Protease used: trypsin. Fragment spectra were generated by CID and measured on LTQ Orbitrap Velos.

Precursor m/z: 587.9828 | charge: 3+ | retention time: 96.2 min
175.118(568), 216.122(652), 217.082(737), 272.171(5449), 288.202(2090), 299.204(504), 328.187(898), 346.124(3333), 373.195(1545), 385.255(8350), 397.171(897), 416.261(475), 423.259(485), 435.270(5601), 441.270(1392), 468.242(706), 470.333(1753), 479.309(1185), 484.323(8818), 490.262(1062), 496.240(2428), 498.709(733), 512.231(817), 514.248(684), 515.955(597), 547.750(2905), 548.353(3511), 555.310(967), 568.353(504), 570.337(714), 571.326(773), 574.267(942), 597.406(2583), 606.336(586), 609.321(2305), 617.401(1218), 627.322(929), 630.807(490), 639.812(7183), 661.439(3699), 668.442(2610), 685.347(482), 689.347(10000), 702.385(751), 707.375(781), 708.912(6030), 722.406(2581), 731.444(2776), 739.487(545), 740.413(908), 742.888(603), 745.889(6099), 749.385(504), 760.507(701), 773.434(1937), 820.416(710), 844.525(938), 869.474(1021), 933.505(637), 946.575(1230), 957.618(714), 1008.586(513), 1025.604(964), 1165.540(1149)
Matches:
1. SEEPPSPADLAALVLPR	99%
Calculated monoisotopic mass: 1760.9309 Da
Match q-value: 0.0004
Measured neutral mass: 1760.927 Da
Order not shown by the fragments: S1-E2, P4-L10
Annotation: y1 175.118; b2 217.082; y2 272.171; y5++ 299.204; b3 346.124; y3 385.255; int(PADLA) 468.242; y4 484.323; y15+++ 515.955; y5 597.406; y6 668.442; y14++ 708.912; y7 739.487; y15++ 773.434; b12 1165.540